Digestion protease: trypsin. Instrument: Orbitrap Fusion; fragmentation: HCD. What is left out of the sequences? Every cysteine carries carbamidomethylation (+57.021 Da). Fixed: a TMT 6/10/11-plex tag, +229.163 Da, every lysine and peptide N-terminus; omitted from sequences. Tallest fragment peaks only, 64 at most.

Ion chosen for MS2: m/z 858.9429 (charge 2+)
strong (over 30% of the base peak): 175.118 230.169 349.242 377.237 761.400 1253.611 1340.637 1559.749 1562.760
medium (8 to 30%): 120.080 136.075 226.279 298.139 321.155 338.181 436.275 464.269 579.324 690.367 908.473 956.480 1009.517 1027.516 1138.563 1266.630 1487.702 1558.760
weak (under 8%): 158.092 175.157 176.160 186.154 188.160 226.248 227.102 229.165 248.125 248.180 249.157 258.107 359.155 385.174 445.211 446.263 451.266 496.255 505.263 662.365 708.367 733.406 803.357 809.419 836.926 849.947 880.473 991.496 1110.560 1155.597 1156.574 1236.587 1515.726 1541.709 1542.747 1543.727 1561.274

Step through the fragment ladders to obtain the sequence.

Precursor (2+) at m/z 858.9429: neutral mass 1715.871 Da.

Reading the y ions from the C-terminus, with water plus a proton (19.018) as the start:
y1 175.118: +156.100 = R
y2 338.181: +163.063 = Y
y3 451.266: +113.085 = L/I
y4 579.324: +128.058 = Q
y5 708.367: +129.043 = E
y6 809.419: +101.052 = T
y7 956.480: +147.061 = F
y8 1027.516: +71.036 = A
y9 1156.574: +129.058 = E
y10 1253.611: +97.037 = P
y11 1340.637: +87.026 = S
Last y ion to MH+: 376.24 = F with the terminal +229.16

b series, read from the N-terminus, starting from a proton (1.007):
b1 377.237: +376.230 = F with the terminal +229.16
b2 464.269: +87.032 = S
b4 690.367: +226.098 = a gap that could be E + P
b5 761.400: +71.033 = A
b6 908.473: +147.073 = F
b7 1009.517: +101.044 = T
b8 1138.563: +129.046 = E
b9 1266.630: +128.067 = Q
Subtract the last b ion from the whole peptide (MH+, less water): 432.24 = an unread stretch

The matched sequence, FSPEAFTEQLYR, has a theoretical mass of 1715.872 Da. The ladders do not distinguish L from I.

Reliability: secure
Labelled peaks: 175.118 is y1, 338.181 is y2, 451.266 is y3, 579.324 is y4, 708.367 is y5, 809.419 is y6, 956.480 is y7, 1027.516 is y8, 1156.574 is y9, 1253.611 is y10, 1340.637 is y11, 377.237 is b1, 464.269 is b2, 690.367 is b4, 761.400 is b5, 908.473 is b6, 1009.517 is b7, 1138.563 is b8, 1266.630 is b9, 1542.747 is b11, 158.092 is y1-NH3, 321.155 is y2-NH3, 505.263 is y8-H2O++, 1236.587 is y10-NH3, 446.263 is b2-H2O, 991.496 is b7-H2O, 349.242 is a1, 436.275 is a2, 662.365 is a4, 733.406 is a5, 880.473 is a6, 1110.560 is a8, 227.102 is int PE, 258.107 is int EQ, 298.139 is int PEA, 359.155 is int TEQ, 385.174 is int SPEA, 120.080 is F immonium, 136.075 is Y immonium, 230.169 is whole tag